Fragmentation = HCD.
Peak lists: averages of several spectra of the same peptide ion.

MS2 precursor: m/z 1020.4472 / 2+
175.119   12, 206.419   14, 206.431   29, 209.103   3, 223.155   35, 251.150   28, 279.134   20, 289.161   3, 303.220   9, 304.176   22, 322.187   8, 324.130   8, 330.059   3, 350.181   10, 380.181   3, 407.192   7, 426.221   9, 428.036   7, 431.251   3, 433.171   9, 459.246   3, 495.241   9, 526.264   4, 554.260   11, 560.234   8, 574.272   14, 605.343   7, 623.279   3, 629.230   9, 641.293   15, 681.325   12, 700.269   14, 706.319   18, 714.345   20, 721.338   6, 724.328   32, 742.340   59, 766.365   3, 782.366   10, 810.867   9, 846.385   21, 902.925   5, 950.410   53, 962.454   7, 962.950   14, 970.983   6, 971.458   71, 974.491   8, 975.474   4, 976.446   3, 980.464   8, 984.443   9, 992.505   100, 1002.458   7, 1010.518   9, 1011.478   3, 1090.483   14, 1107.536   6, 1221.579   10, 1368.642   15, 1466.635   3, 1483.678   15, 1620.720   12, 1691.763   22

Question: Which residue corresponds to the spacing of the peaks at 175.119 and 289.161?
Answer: Delta = 114.042; match: asparagine (N) (residue mass 114.043).

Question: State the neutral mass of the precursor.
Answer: By the relation M = (m/z − 1.00728) × 2, M is 2038.880 Da.

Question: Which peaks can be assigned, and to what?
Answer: y1 at 175.119, internal-AH at 209.103, a2 at 223.155, b2 at 251.150, y2 at 289.161, b3-H2O at 304.176, b3 at 322.187, internal-AHD at 324.130, y3 at 426.221, a4 at 431.251, b4 at 459.246, y4-H3PO4 at 495.241, b5 at 574.272, y5-H3PO4 at 681.325, b6 at 721.338, y12-H3PO4^2+ at 742.340, y6-H3PO4 at 782.366, y13-H3PO4^2+ at 810.867, y14-H3PO4^2+ at 846.385, y15-H3PO4^2+ at 902.925, b8 at 950.410, parent-H3PO4^2+ at 971.458, y8-H3PO4 at 992.505, y8 at 1090.483, y9-H3PO4 at 1107.536, y10-H3PO4 at 1221.579, y11-H3PO4 at 1368.642, y12-H3PO4 at 1483.678, y13-H3PO4 at 1620.720, y14-H3PO4 at 1691.763

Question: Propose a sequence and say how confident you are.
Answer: HIAHDFNDPLTWS[Phospho]HNR
P(correct): 98%
Next best: none